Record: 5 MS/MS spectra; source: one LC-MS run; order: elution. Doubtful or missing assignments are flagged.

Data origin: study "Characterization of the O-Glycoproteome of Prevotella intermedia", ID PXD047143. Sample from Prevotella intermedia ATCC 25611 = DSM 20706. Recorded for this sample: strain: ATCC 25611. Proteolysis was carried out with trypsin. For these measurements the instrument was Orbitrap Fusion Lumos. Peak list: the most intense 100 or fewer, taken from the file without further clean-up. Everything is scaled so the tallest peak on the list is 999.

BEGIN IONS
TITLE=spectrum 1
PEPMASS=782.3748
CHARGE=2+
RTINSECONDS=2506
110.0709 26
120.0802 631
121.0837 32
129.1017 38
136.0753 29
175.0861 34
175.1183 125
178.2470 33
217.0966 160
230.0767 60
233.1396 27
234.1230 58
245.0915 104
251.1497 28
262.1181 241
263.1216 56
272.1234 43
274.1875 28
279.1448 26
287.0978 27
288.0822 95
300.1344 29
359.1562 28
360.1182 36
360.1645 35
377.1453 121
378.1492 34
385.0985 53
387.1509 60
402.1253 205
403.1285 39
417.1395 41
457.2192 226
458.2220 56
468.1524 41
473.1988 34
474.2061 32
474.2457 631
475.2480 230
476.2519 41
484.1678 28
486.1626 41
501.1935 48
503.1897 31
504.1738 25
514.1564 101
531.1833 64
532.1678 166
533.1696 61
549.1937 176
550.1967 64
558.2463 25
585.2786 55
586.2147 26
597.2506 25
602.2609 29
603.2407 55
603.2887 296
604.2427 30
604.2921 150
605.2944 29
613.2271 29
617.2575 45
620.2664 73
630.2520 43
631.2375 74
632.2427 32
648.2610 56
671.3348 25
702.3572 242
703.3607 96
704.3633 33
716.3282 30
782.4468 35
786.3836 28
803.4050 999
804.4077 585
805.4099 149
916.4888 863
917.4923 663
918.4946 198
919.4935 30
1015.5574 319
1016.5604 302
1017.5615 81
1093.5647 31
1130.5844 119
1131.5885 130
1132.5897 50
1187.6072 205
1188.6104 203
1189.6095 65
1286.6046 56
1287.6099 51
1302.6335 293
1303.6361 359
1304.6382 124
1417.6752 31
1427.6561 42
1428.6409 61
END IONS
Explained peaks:
175.1183 → y1
474.2457 → y3
603.2887 → y4
702.3572 → y5
803.4050 → y6
916.4888 → y7
1015.5574 → y8
1130.5844 → y9
1187.6072 → y10
1302.6335 → y11
262.1181 → b2
377.1453 → b3
549.1937 → b5
648.2610 → b6
360.1645 → y2-NH3
457.2192 → y3-NH3
585.2786 → y4-H2O
786.3836 → y6-NH3
245.0915 → b2-NH3
360.1182 → b3-NH3
417.1395 → b4-NH3
531.1833 → b5-H2O
532.1678 → b5-NH3
630.2520 → b6-H2O
631.2375 → b6-NH3
234.1230 → a2
620.2664 → a6
230.0767 → int ND
272.1234 → int GDV
287.0978 → int NDG
288.0822 → int DGD
300.1344 → int PW[+15.9949]
387.1509 → int DGDV
402.1253 → int NDGD
120.0802 → F immonium
121.0837 → F immonium iso1
263.1216 → b2 iso1
378.1492 → b3 iso1
403.1285 → int NDGD iso1
458.2220 → y3-NH3 iso1
475.2480 → y3 iso1
476.2519 → y3 iso2
533.1696 → b5-NH3 iso1
550.1967 → b5 iso1
604.2921 → y4 iso1
605.2944 → y4 iso2
632.2427 → b6-NH3 iso1
703.3607 → y5 iso1
704.3633 → y5 iso2
804.4077 → y6 iso1
805.4099 → y6 iso2
917.4923 → y7 iso1
918.4946 → y7 iso2
919.4935 → y7 iso3
1016.5604 → y8 iso1
1017.5615 → y8 iso2
1131.5885 → y9 iso1
1132.5897 → y9 iso2
1188.6104 → y10 iso1
1189.6095 → y10 iso2
1303.6361 → y11 iso1
1304.6382 → y11 iso2
Best match: FNDGDVITVEPW[+15.9949]R
Assignment confidence: 75%
Alternative assignments: something unlisted (25%)
Neutral mass: 1562.735 Da

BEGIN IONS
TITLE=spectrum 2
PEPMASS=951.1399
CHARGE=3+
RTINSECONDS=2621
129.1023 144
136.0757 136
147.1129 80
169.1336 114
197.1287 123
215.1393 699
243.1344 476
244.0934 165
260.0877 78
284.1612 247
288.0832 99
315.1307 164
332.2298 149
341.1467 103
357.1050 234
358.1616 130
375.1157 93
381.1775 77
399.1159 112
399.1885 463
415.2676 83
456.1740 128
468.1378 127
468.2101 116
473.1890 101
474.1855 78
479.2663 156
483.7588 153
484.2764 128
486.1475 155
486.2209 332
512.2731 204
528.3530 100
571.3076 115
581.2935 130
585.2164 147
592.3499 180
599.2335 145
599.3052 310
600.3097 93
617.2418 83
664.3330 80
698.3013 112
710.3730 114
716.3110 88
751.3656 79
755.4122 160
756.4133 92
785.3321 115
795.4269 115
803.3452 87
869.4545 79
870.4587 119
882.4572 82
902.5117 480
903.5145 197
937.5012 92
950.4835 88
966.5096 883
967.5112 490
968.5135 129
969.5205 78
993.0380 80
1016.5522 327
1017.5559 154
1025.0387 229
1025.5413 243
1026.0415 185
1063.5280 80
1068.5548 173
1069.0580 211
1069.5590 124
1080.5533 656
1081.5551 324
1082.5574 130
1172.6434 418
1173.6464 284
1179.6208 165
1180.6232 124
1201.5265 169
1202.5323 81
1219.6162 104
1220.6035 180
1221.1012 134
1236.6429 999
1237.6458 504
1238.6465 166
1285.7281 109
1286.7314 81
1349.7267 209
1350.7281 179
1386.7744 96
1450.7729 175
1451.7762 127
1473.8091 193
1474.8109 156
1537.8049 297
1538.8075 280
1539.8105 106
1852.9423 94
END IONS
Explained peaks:
147.1129 → y1
332.2298 → y2
479.2663 → y3
592.3499 → y4
755.4122 → y5
869.4545 → y6
966.5096 → y7
483.7588 → y7²⁺
1080.5533 → y8
1179.6208 → y9
1236.6429 → y10
1349.7267 → y11
1450.7729 → y12
1537.8049 → y13
1852.9423 → y16
1025.0387 → y18²⁺
1068.5548 → y19²⁺
243.1344 → b2
358.1616 → b3
473.1890 → b4
617.2418 → b6
716.3110 → b7
803.3452 → b8
1201.5265 → b12
129.1023 → y1-H2O
415.2676 → y3-CH4SO
528.3530 → y4-CH4SO
902.5117 → y7-CH4SO
1016.5522 → y8-CH4SO
1063.5280 → y8-NH3
1172.6434 → y10-CH4SO
1219.6162 → y10-NH3
1285.7281 → y11-CH4SO
1386.7744 → y12-CH4SO
1473.8091 → y13-CH4SO
993.0380 → y18-CH4SO²⁺
599.2335 → b6-H2O
698.3013 → b7-H2O
785.3321 → b8-H2O
215.1393 → a2
169.1336 → int PV-CO
197.1287 → int PV
260.0877 → int DGS
284.1612 → int VSP
288.0832 → int DDG
375.1157 → int DDGS
399.1885 → int PVSD
512.2731 → int PVSDI
599.3052 → int PVSDIS
136.0757 → Y immonium
600.3097 → int PVSDIS iso1
756.4133 → y5 iso1
903.5145 → y7-CH4SO iso1
967.5112 → y7 iso1
968.5135 → y7 iso2
969.5205 → y7 iso3
1017.5559 → y8-CH4SO iso1
1025.5413 → y18²⁺ iso1
1026.0415 → y18²⁺ iso2
1069.0580 → y19²⁺ iso1
1069.5590 → y19²⁺ iso2
1081.5551 → y8 iso1
1082.5574 → y8 iso2
1173.6464 → y10-CH4SO iso1
1180.6232 → y9 iso1
1202.5323 → b12 iso1
1237.6458 → y10 iso1
1238.6465 → y10 iso2
1286.7314 → y11-CH4SO iso1
1350.7281 → y11 iso1
1451.7762 → y12 iso1
1474.8109 → y13-CH4SO iso1
1538.8075 → y13 iso1
1539.8105 → y13 iso2
Best match: IEDDGSVSPVSDISTLGVNPNYLM[+15.9949]K[+57.0215]K
Assignment confidence: 90%
Chemical formula: C122H199N31O45S
Neutral mass: 2850.398 Da

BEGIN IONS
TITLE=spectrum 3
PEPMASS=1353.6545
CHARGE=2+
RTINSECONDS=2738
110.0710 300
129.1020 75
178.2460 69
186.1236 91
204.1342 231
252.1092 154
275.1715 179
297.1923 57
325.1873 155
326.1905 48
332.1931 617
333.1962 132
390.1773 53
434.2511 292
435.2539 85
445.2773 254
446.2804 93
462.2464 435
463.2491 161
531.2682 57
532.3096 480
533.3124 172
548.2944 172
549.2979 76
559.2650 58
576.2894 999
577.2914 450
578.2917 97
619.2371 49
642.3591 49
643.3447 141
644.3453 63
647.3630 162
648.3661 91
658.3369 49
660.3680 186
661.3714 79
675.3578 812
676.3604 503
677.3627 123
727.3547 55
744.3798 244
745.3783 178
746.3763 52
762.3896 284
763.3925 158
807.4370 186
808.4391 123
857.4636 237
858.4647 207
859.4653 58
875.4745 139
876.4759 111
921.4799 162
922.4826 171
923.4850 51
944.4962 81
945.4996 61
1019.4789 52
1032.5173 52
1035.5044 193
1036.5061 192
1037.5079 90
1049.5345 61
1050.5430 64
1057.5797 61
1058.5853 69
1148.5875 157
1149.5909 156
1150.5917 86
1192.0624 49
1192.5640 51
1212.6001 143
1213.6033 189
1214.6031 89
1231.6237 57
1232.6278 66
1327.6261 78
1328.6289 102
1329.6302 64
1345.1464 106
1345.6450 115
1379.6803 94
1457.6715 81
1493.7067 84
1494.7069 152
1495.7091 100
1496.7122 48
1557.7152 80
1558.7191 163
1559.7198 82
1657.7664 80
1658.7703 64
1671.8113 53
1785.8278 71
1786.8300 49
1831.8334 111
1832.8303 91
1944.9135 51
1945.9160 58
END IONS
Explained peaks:
275.1715 → y3
332.1931 → y4
445.2773 → y5
532.3096 → y6
660.3680 → y7
807.4370 → y8
921.4799 → y9
1049.5345 → y10
1212.6001 → y11
1327.6261 → y12
1379.6803 → b12
1494.7069 → b13
1657.7664 → b14
1785.8278 → b15
642.3591 → y7-H2O
643.3447 → y7-NH3
1032.5173 → y10-NH3
1019.4789 → b9-H2O
129.1020 → a2
1345.1464 → precursor-NH3²⁺
390.1773 → int QNF
110.0710 → H immonium
333.1962 → y4 iso1
446.2804 → y5 iso1
533.3124 → y6 iso1
644.3453 → y7-NH3 iso1
661.3714 → y7 iso1
808.4391 → y8 iso1
922.4826 → y9 iso1
923.4850 → y9 iso2
1050.5430 → y10 iso1
1213.6033 → y11 iso1
1214.6031 → y11 iso2
1328.6289 → y12 iso1
1329.6302 → y12 iso2
1345.6450 → precursor-NH3²⁺ iso1
1495.7091 → b13 iso1
1496.7122 → b13 iso2
1658.7703 → b14 iso1
1786.8300 → b15 iso1
Best match: VGQHNIS[+27.9949]LC[+57.0215]ITQDYQNFQSLGGAK
Assignment confidence: 25%
Alternative assignments: something unlisted (75%)
Neutral mass: 2705.294 Da

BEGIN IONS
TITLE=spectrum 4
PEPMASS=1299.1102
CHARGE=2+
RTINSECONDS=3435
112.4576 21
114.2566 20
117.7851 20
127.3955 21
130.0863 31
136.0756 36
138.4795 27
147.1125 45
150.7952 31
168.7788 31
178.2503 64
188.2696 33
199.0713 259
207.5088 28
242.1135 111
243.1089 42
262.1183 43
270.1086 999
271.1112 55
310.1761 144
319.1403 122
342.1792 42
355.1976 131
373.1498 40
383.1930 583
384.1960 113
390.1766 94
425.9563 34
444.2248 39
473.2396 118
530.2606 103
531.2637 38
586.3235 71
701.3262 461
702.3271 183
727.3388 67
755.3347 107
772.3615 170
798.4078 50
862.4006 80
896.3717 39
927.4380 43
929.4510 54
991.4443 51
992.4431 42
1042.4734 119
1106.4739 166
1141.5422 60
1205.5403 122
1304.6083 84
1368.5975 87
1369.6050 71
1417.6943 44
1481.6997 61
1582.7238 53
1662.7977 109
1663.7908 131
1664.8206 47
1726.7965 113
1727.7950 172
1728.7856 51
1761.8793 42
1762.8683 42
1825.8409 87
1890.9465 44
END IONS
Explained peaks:
147.1125 → y1
310.1761 → y2
473.2396 → y3
586.3235 → y4
862.4006 → y6
991.4443 → y7
1106.4739 → y8
1205.5403 → y9
1368.5975 → y10
1481.6997 → y11
1582.7238 → y12
1726.7965 → y14
1825.8409 → y15
199.0713 → b2
270.1086 → b3
383.1930 → b4
530.2606 → b5
701.3262 → b7
772.3615 → b8
130.0863 → y1-NH3
798.4078 → y6-CH4SO
1042.4734 → y8-CH4SO
1141.5422 → y9-CH4SO
1304.6083 → y10-CH4SO
1417.6943 → y11-CH4SO
1662.7977 → y14-CH4SO
755.3347 → b8-NH3
242.1135 → a3
355.1976 → a4
243.1089 → int NGA
262.1183 → int FN
319.1403 → int FNG
342.1792 → int NGAV
390.1766 → int FNGA
136.0756 → Y immonium
271.1112 → b3 iso1
384.1960 → b4 iso1
531.2637 → b5 iso1
702.3271 → b7 iso1
992.4431 → y7 iso1
1369.6050 → y10 iso1
1663.7908 → y14-CH4SO iso1
1727.7950 → y14 iso1
1728.7856 → y14 iso2
Best match: [+26.0157]-DGAIFNGAVGSTLYVDEM[+15.9949]ELYYK
Assignment confidence: 90%
Neutral mass: 2596.206 Da

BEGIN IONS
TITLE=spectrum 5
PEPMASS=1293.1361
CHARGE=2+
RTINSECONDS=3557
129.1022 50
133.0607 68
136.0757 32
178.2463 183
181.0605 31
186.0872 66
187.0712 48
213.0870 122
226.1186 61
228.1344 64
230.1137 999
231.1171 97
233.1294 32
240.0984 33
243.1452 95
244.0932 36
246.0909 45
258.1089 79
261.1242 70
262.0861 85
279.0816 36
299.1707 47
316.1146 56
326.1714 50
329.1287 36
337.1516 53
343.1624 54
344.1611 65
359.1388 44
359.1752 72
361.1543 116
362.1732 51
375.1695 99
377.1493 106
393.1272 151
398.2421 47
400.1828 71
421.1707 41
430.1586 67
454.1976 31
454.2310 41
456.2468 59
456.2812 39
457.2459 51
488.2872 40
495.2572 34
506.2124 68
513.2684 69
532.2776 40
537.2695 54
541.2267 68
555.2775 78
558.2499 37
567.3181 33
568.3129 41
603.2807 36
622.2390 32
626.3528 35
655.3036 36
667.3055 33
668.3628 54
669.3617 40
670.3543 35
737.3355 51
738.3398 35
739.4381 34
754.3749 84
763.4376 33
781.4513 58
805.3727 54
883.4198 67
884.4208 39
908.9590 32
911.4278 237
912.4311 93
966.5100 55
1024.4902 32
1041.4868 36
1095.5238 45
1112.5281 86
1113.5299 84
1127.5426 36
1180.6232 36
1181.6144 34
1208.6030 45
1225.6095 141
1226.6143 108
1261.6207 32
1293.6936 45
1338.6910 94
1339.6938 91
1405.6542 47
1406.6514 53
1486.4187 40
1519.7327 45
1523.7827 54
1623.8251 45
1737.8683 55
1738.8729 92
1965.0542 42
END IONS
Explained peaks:
133.0607 → y1
230.1137 → y2
377.1493 → y3
622.2390 → y5
187.0712 → b2
316.1146 → b3
430.1586 → b4
558.2499 → b5
655.3036 → b6
754.3749 → b7
883.4198 → b8
1041.4868 → b10
1112.5281 → b11
1225.6095 → b12
1338.6910 → b13
1523.7827 → b15
1737.8683 → b17
213.0870 → y2-NH3
359.1388 → y3-H2O
541.2267 → b5-NH3
299.1707 → int LGQ
326.1714 → int PVE
343.1624 → int QVD
359.1752 → int LNM
393.1272 → int NMM[+15.9949]
398.2421 → int LGQV
400.1828 → int GQVD
456.2468 → int QVDI
506.2124 → int LNMM[+15.9949]
555.2775 → int PVEGTA
231.1171 → y2 iso1
884.4208 → b8 iso1
1113.5299 → b11 iso1
1226.6143 → b12 iso1
1339.6938 → b13 iso1
1738.8729 → b17 iso1
Best match: DAENKPVEGTAILGQVDILNMM[+15.9949]PN
Assignment confidence: 80%
Alternative assignments: DAENKPVEGTAILGQVDILNM[+15.9949]MPN (15%)
The site of the modification is ambiguous.
Neutral mass: 2584.258 Da